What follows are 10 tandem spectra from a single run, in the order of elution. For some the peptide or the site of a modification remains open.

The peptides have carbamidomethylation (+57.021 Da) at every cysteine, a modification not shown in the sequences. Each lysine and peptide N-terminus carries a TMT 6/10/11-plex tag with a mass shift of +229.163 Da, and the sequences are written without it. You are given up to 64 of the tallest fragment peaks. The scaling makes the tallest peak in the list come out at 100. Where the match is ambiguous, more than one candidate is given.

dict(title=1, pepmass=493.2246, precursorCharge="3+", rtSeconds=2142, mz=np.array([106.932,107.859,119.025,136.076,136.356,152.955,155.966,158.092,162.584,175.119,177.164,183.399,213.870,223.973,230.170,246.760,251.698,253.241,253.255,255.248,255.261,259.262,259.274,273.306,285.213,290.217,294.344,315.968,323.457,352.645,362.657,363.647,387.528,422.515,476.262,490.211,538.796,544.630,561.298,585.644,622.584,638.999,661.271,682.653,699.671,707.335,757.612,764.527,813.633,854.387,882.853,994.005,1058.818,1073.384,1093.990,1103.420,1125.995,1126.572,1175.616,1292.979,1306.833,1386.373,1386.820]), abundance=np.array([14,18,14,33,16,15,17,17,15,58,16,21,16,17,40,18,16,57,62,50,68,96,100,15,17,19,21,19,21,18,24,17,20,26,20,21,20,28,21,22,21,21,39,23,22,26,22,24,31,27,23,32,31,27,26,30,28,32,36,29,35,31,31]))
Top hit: not identified
Precursor neutral mass: 1476.652 Da

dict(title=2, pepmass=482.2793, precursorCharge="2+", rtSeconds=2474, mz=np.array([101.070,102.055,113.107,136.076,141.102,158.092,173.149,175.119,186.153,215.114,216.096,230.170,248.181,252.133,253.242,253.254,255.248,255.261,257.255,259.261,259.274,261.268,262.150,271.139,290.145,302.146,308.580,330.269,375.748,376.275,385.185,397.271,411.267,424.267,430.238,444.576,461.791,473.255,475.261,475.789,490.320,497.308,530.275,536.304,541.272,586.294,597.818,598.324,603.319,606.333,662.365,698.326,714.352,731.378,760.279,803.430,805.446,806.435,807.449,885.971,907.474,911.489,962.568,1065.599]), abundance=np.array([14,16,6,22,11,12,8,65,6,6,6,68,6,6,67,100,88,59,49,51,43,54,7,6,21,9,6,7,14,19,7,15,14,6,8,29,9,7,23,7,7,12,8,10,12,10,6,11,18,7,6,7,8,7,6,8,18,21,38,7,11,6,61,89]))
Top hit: no peptide assigned
Precursor neutral mass: 962.544 Da

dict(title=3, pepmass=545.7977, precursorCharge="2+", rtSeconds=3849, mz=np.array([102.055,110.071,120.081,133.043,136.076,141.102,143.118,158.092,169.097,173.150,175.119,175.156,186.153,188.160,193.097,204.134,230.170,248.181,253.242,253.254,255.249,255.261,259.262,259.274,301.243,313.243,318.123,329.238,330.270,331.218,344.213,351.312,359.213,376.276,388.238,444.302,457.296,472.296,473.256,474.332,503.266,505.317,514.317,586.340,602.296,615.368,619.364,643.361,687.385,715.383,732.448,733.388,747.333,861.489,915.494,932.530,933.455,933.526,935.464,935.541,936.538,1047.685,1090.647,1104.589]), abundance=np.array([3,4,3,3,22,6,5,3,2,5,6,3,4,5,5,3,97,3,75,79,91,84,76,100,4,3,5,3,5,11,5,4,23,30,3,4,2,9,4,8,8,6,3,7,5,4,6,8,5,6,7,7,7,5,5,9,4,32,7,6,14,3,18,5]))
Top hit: VQGELCR
P(correct): 0.55
Not ruled out: other (confidence 0.45)
Precursor neutral mass: 1089.581 Da
Annotation: 175.12 is y1, 329.24 is b1, 457.30 is b2, 514.32 is b3, 643.36 is b4, 158.09 is y1-NH3, 318.12 is y2-NH3, 301.24 is a1, 615.37 is a4, 102.06 is immonium E, 133.04 is immonium C(cam), 230.17 is cleaved tag

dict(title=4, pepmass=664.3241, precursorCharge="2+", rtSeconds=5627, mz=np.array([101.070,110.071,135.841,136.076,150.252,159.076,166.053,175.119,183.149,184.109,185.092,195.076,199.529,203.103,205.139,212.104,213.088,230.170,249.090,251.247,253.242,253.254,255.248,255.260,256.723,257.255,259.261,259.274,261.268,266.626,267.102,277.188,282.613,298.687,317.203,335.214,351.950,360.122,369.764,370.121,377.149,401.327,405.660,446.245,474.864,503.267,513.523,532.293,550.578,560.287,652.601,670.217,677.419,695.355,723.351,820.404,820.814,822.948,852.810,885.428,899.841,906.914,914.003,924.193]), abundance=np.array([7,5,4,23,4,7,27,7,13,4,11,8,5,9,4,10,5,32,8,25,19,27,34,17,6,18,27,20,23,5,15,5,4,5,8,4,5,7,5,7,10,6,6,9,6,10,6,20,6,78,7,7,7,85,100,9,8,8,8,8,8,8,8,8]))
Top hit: no peptide assigned
Precursor neutral mass: 1326.634 Da

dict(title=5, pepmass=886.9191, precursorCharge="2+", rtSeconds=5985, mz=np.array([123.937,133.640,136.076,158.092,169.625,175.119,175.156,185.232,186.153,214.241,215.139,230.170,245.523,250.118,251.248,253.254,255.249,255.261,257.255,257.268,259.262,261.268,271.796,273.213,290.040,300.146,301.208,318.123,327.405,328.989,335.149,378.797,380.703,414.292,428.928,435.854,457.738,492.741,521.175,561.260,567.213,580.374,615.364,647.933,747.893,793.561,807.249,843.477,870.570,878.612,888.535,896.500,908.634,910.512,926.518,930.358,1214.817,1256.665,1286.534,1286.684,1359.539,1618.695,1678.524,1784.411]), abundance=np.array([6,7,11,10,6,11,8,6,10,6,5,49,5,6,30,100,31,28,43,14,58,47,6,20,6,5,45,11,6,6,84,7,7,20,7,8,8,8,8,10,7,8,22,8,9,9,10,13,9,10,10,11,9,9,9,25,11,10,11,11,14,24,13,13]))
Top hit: ALSNIDTYSEDCR
P(correct): 0.85
Not ruled out: other (confidence 0.15)
Explained intensity: 33% | From protein: leucine--tRNA ligase (MGAL_10B060990, A0A8B6HAP3) | Organism: Mytilus galloprovincialis | Precursor neutral mass: 1771.824 Da
Annotation: 175.12 is y1, 335.15 is y2, 930.36 is y7, 1359.54 is y11, 301.21 is b1, 414.29 is b2, 615.36 is b4, 843.48 is b6, 158.09 is y1-NH3, 318.12 is y2-NH3, 926.52 is b7-H2O, 273.21 is a1, 136.08 is immonium Y, 230.17 is cleaved tag

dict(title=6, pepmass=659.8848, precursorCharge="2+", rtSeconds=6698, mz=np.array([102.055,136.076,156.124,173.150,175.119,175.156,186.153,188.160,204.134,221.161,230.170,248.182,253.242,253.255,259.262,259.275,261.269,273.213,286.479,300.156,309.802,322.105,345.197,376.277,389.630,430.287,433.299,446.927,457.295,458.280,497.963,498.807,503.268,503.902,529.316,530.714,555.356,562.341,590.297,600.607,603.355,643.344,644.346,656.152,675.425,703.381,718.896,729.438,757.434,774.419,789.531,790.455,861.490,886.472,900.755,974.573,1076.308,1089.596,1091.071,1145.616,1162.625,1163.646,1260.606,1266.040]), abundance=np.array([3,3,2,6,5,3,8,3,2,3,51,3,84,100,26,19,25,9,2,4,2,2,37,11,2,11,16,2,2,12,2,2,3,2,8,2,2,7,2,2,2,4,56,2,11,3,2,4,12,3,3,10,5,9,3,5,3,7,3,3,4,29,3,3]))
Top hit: DLLDAEGK
P(correct): 0.55
Not ruled out: other (confidence 0.45)
Precursor neutral mass: 1317.755 Da
Annotation: 376.28 is y1, 433.30 is y2, 562.34 is y3, 861.49 is y6, 974.57 is y7, 345.20 is b1, 458.28 is b2, 757.43 is b5, 886.47 is b6, 430.29 is a2, 729.44 is a5, 102.06 is immonium E, 230.17 is cleaved tag

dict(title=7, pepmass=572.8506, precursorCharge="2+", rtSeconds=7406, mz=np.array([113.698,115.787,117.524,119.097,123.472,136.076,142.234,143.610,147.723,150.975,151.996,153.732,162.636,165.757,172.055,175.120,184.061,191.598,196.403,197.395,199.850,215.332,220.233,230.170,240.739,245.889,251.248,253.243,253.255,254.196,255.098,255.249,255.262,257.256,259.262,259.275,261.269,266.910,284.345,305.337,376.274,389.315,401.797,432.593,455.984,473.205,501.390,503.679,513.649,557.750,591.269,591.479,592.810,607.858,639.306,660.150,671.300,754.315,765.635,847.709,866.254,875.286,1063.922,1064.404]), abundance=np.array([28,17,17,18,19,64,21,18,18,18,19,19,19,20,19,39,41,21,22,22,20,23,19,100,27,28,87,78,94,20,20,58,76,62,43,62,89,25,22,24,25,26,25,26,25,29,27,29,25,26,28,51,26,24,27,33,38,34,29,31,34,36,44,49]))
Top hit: unassigned
Precursor neutral mass: 1143.687 Da

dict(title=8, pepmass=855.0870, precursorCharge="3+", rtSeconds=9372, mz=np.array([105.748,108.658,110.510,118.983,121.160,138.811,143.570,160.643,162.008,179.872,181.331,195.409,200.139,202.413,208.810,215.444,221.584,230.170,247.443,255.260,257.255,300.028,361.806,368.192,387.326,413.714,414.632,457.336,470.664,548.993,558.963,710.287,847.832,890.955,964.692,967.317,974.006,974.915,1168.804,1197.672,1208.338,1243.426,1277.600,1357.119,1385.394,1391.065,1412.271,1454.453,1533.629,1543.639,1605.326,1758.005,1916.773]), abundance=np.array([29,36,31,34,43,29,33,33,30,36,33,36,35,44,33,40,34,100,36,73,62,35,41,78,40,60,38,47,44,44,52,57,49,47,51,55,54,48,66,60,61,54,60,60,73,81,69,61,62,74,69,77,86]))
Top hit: unknown
Precursor neutral mass: 2562.239 Da

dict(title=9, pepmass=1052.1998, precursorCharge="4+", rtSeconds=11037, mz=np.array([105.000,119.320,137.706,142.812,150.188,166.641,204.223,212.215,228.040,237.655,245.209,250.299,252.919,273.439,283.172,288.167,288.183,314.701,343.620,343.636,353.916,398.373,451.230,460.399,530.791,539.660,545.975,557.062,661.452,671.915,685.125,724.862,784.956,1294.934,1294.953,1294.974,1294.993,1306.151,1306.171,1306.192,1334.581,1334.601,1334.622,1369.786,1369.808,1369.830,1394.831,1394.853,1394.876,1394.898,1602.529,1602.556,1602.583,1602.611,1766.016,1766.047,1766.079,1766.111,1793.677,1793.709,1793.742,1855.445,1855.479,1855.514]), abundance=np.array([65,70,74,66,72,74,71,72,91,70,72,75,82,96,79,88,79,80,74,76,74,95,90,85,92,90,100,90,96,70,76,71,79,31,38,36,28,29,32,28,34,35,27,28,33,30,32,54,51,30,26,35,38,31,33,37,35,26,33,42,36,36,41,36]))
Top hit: none found
Precursor neutral mass: 4204.770 Da

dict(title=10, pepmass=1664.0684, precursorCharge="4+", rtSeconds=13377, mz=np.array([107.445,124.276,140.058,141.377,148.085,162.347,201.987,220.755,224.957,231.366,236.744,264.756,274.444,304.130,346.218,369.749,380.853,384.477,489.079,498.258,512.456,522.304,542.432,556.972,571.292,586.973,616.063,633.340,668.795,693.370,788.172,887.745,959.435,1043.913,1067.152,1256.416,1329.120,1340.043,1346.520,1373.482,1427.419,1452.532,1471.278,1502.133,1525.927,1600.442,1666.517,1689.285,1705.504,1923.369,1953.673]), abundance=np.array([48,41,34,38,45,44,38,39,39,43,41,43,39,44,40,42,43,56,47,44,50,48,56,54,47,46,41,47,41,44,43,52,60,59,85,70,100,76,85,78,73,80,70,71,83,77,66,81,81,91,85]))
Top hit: no confident match
Precursor neutral mass: 6652.244 Da

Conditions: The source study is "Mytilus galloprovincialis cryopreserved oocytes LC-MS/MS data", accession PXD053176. The specimen is from Mytilus galloprovincialis. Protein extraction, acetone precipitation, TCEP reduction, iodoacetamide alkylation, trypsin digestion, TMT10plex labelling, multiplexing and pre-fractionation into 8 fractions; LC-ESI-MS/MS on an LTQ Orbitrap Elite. Sample conditions: material: oocytes; multiplexed conditions: seawater control, DMSO 1.5 M, ethylene glycol 1.5 M, each cryoprotectant with flash freezing or monitored slow freezing; fraction: 2. For digestion, trypsin was used. Spectra were acquired on LTQ Orbitrap Elite.